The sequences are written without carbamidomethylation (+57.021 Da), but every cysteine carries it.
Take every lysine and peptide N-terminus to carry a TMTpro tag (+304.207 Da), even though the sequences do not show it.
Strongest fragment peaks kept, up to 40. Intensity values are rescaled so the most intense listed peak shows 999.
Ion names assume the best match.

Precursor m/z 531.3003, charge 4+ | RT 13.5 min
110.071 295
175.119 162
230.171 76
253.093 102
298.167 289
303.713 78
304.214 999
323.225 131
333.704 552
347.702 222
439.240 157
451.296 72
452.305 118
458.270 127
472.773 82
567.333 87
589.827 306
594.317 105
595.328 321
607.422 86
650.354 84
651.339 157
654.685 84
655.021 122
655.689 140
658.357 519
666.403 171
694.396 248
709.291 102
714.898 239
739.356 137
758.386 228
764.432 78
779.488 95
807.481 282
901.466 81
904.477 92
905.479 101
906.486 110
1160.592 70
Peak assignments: 175.12: y1 +R, 607.42: y2 +K, 304.21: y2^2, 589.83: y7^2, 658.36: y8^2 +H, 439.24: y8^3, 714.90: y9^2 +L, 764.43: y10^2 +V, 458.27: b1 +H[+15.9949], 595.33: b2 +H, 298.17: b2^2, 694.40: b3 +V, 347.70: b3^2, 807.48: b4 +L, 472.77: b5^2 +H, 594.32: b7^2 +DQ, 651.34: b8^2 +N, 758.39: b10^2 +VD, 567.33: a2, 666.40: a3, 779.49: a4, 253.09: int(HD), 110.07: imm. H
Shortlist:
1) H[+15.9949]HVLHDQNVDKR (0.90)
Modified residues: oxidation on H1 | Chemical formula: C79[13C]14H150N26[15N]4O26 | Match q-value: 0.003 | Species: Mus musculus | Observed mass: 2121.172 Da | Residues the ladder does not order: D6-Q7, V9-D10

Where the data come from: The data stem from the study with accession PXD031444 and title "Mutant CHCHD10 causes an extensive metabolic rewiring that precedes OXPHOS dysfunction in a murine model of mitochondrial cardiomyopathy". In terms of species, the sample is from Mus musculus. Sample conditions: material: heart. Enzyme used for proteolysis: trypsin. Acquired on Orbitrap Fusion Lumos with HCD.